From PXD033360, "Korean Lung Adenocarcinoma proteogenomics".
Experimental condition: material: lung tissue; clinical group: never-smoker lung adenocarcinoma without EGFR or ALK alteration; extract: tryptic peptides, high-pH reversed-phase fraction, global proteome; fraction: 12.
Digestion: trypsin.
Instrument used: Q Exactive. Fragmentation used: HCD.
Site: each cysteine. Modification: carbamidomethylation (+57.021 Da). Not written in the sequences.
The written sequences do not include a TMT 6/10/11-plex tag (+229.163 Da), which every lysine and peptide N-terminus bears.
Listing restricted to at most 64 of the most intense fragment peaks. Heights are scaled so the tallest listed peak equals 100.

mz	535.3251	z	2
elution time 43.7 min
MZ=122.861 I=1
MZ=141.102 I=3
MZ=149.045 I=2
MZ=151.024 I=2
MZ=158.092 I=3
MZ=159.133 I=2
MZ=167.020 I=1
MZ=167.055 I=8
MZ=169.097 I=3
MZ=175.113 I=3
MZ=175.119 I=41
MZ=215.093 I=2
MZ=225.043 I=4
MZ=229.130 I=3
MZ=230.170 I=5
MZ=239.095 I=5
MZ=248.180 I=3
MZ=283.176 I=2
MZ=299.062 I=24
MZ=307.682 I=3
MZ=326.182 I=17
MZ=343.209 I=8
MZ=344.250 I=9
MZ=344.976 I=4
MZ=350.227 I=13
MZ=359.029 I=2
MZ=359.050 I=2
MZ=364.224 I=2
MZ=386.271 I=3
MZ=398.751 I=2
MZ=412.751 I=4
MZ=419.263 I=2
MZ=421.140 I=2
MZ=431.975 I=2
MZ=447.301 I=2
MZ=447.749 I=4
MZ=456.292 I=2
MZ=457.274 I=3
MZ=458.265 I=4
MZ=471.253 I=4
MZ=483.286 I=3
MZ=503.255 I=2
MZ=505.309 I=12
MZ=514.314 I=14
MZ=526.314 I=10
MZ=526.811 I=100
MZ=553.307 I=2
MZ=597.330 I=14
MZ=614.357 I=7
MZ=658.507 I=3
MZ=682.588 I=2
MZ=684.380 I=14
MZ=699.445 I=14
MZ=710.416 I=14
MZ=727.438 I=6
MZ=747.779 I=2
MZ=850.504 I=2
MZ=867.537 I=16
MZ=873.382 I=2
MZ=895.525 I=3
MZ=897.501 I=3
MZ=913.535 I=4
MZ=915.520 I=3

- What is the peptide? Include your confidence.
  RGGNLPAR
Certainty: highly likely, 85%
Not ruled out: other - less likely, 15%

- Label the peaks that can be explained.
  internal PA-CO 141.102, y1-NH3 158.092, internal PA 169.097, y1 175.119, y2-NH3 229.130, whole tag 230.170, b4^2 307.682, y3-NH3 326.182, y3 343.209, b5^2 364.224, b1 386.271, b6^2 412.751, y4 456.292, b3-NH3 483.286, parent-H2O^2 526.314, parent-NH3^2 526.811, y5-NH3 553.307, b4-NH3 597.330, b4 614.357, y7 684.380, a5 699.445, b5-NH3 710.416, b5 727.438, a7 867.537, b7 895.525

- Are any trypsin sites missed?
  The enzyme failed to cut after R1, giving a count of 1.